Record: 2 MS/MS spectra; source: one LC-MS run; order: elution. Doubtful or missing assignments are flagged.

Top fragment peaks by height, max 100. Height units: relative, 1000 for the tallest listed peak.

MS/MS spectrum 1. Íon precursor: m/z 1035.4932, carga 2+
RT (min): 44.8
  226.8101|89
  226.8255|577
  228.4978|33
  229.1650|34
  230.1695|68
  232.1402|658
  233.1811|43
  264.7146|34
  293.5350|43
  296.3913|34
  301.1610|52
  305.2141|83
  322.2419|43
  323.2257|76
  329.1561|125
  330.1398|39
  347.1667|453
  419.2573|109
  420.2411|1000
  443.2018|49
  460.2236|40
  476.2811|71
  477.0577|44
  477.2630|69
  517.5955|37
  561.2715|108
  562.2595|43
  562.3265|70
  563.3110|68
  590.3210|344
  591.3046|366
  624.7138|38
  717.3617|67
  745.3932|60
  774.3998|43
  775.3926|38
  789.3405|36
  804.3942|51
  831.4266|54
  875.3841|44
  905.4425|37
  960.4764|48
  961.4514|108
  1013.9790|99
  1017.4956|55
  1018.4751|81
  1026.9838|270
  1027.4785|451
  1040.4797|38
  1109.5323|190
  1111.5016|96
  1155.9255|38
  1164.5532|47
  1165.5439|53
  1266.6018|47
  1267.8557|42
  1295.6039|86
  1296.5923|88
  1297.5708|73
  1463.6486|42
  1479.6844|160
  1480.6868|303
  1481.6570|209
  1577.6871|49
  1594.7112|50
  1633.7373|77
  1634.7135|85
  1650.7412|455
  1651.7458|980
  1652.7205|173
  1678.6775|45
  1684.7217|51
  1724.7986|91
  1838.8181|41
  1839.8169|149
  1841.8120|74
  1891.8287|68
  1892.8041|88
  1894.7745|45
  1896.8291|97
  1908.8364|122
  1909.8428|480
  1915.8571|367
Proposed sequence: [TMTpro]-N[Deamidated]GNPSGEGFTSGVTNNGR
How sure: medium, 70%
Other possibilities: [TMTpro]-NGN[Deamidated]PSGEGFTSGVTNNGR [very low, 25%]
Localization is not certain.
Assigned peaks under the best match: y2 at 232.1402, y4 at 460.2236, y5 at 561.2715, y7 at 717.3617, y8 at 804.3942, y9 at 905.4425, y11 at 1109.5323, y13 at 1295.6039, y15 at 1479.6844, y17 at 1650.7412, b1 at 420.2411, b2 at 477.2630, b3 at 591.3046, b5 at 775.3926, b7 at 961.4514, b8 at 1018.4751, b9 at 1165.5439, b10 at 1266.6018, b15 at 1724.7986, y3-NH3 at 329.1561, y4-NH3 at 443.2018, y17-NH3 at 1633.7373, a3 at 563.3110, precursor-NH3^2 at 1026.9838, internal TNN at 330.1398, tag ion at 305.2141, precursor-NH3^2 isotope at 1027.4785

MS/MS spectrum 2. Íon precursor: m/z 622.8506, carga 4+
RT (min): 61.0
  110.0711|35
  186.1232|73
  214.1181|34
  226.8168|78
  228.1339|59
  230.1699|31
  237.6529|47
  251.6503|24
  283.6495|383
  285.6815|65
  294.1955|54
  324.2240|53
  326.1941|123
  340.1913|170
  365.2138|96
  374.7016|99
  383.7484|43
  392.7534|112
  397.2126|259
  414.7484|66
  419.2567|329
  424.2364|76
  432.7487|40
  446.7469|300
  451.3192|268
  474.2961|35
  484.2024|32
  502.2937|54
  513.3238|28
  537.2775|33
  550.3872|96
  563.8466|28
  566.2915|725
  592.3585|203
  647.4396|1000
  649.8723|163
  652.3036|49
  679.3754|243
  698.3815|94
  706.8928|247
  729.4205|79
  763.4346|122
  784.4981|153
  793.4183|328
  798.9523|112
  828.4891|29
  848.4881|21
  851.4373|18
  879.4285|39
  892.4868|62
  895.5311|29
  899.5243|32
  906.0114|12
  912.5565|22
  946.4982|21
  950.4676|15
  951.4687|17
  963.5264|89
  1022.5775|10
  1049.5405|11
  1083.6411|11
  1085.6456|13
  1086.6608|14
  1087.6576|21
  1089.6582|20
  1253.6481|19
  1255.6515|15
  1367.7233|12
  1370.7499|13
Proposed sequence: [TMTpro]-NM[Oxidation]INVALNN[Deamidated]GTLQHPVK[TMTpro]
How sure: high, 98%
Other possibilities: none found
Assigned peaks: y1 at 451.3192, y2 at 550.3872, y3 at 647.4396, y3^2 at 324.2240, y4 at 784.4981, y4^2 at 392.7534, y5 at 912.5565, y6^2 at 513.3238, y7^2 at 563.8466, y8^2 at 592.3585, y9^2 at 649.8723, y10^2 at 706.8928, y11^2 at 763.4346, y12^2 at 798.9523, y13^2 at 848.4881, b1 at 419.2567, b2 at 566.2915, b3 at 679.3754, b4 at 793.4183, b5 at 892.4868, b6 at 963.5264, y5-NH3 at 895.5311, y10-NH3^2 at 698.3815, b2-CH4SO at 502.2937, b4-CH4SO at 729.4205, b5-CH4SO at 828.4891, b6-CH4SO at 899.5243, b6-NH3 at 946.4982, internal NV-CO at 186.1232, internal NV at 214.1181, internal IN at 228.1339, immonium H at 110.0711

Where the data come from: Cleaved with trypsin. The mass spectrometer was Orbitrap Fusion Lumos.